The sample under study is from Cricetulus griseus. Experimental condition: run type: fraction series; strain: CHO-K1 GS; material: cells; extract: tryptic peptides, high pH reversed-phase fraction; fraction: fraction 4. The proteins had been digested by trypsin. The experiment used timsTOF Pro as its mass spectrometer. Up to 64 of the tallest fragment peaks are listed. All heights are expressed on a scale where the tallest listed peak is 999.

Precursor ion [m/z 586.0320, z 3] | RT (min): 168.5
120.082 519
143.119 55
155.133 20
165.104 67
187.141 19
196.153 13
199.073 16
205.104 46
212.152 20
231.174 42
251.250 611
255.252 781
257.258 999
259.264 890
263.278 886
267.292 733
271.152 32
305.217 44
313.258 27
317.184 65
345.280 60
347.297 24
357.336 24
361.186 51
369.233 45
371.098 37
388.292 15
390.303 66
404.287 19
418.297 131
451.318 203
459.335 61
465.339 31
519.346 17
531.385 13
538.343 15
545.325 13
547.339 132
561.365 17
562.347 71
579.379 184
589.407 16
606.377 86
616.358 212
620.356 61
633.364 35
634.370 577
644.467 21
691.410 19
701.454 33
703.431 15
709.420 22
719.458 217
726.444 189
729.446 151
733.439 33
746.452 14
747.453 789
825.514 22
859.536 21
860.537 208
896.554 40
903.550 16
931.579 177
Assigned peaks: 120.08 (imm F); 390.30 (a1); 418.30 (b1); 451.32 (y1); 519.35 (a2); 547.34 (b2); 561.37 (y2-H2O); 562.35 (y2-NH3); 579.38 (y2); 606.38 (a3); 616.36 (b3-H2O); 634.37 (b3); 709.42 (y3-NH3); 719.46 (a4); 726.44 (y3); 729.45 (b4-H2O); 747.45 (b4); 825.51 (y4); 860.54 (b5); 896.55 (y5); 931.58 (b6)
Call: [TMTpro]-IESLIAVFQK[TMTpro]
Est. probability: 99%
Modifications: a TMTpro tag on the N-terminus and a TMTpro tag on K10
Chemical formula: C70[13C]14H140N14[15N]4O21
Monoisotopic mass: 1755.0792 Da
Intensity explained: 40%
Cleavages seen: 9 of 9
Measured neutral mass: 1755.074 Da
Cleavage: one end was not made by the enzyme
Order not fixed by the main ion series: none